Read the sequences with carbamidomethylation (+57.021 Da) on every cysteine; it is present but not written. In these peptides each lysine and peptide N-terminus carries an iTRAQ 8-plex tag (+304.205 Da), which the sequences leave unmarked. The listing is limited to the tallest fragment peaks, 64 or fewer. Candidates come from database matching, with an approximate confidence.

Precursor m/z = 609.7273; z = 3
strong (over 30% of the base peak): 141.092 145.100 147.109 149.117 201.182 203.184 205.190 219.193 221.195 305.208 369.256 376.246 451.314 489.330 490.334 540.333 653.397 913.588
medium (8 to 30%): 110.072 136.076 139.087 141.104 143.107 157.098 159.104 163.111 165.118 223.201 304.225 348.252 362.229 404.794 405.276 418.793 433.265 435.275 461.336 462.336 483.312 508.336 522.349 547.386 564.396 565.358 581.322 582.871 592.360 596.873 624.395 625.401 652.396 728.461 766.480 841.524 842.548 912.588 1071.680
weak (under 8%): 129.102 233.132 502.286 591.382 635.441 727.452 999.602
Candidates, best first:
- KVENLIAK	0.90
Modified residues: only the fixed ones; Monoisotopic mass: 1826.1757 Da; Error: -8.6 ppm; Explained intensity: 17%; Backbone bonds with an ion: 7 of 7; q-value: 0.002; Residues whose order the peaks leave open: none
What each peak is: 305.208 is tag ion, 369.256 is b1^2, 418.793 is b2^2, 451.314 is y1, 483.312 is b3^2, 522.349 is y2, 540.333 is b4^2, 596.873 is b5^2, 635.441 is y3

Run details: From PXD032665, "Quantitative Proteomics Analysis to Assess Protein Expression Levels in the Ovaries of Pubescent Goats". The sample is from Capra hircus. Experimental condition: strain: Anhui white goat; material: ovary; itraq mix: prepubertal and pubertal ovaries. Cleaved with trypsin. Recorded on Q Exactive HF.